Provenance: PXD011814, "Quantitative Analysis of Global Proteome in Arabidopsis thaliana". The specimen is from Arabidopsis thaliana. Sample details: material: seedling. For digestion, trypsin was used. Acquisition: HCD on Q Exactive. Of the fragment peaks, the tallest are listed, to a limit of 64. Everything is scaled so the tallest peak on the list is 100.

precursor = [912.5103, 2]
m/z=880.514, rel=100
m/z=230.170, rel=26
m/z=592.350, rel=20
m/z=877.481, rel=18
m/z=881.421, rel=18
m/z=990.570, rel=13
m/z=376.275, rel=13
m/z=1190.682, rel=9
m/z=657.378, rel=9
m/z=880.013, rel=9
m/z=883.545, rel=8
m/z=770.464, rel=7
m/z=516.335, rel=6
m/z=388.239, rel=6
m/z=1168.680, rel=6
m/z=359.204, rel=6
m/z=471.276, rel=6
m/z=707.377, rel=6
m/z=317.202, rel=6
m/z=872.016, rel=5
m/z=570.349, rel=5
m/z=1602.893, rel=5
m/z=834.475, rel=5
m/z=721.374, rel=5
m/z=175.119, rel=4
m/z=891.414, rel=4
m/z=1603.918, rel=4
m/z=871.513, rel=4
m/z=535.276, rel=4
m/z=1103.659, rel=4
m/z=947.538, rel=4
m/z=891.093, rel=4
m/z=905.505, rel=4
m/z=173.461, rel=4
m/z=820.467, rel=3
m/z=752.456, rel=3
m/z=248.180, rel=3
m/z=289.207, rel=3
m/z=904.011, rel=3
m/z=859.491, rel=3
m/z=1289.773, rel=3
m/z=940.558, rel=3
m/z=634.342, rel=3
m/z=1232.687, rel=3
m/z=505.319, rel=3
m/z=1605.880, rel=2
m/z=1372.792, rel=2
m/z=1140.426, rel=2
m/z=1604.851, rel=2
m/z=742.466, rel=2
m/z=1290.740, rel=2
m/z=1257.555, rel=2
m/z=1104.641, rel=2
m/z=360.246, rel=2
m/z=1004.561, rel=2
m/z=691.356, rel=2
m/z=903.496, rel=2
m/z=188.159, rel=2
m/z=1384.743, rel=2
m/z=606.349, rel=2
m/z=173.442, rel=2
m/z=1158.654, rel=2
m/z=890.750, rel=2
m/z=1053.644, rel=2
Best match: (tmt)-SAM(ox)VSIIGLDSEK(tmt)
Confidence: 0.99
Close rivals: nothing close
Modified residues: a TMT 6/10/11-plex tag on the N-terminus, oxidation on M3 and a TMT 6/10/11-plex tag on K13
Observed mass: 1823.006 Da
Residues the ladder does not order: none
Matched peaks: 376.275 [y_1 +K(tmt)]; 505.319 [y_2 +E]; 592.350 [y_3 +S]; 707.377 [y_4 +D]; 820.467 [y_5 +L]; 877.481 [y_6 +G]; 990.570 [y_7 +I]; 1103.659 [y_8 +I]; 1190.682 [y_9 +S]; 317.202 [b_1 +(tmt)-S]; 388.239 [b_2 +A]; 535.276 [b_3 +M(ox)]; 634.342 [b_4 +V]; 721.374 [b_5 +S]; 947.538 [b_7 +II]; 1004.561 [b_8 +G]; 1232.687 [b_10 +LD]; 1372.792 [y_11-CH4SO]; 471.276 [b_3-CH4SO]; 570.349 [b_4-CH4SO]; 657.378 [b_5-CH4SO]; 770.464 [b_6-CH4SO]; 883.545 [b_7-CH4SO]; 1053.644 [b_9-CH4SO]; 1168.680 [b_10-CH4SO]; 1384.743 [b_12-CH4SO]; 289.207 [a_1]; 360.246 [a_2]; 606.349 [a_4]; 880.514 [parent-CH4SO++]; 903.496 [parent-H2O++]; 904.011 [parent-NH3++]; 230.170 [tag ion]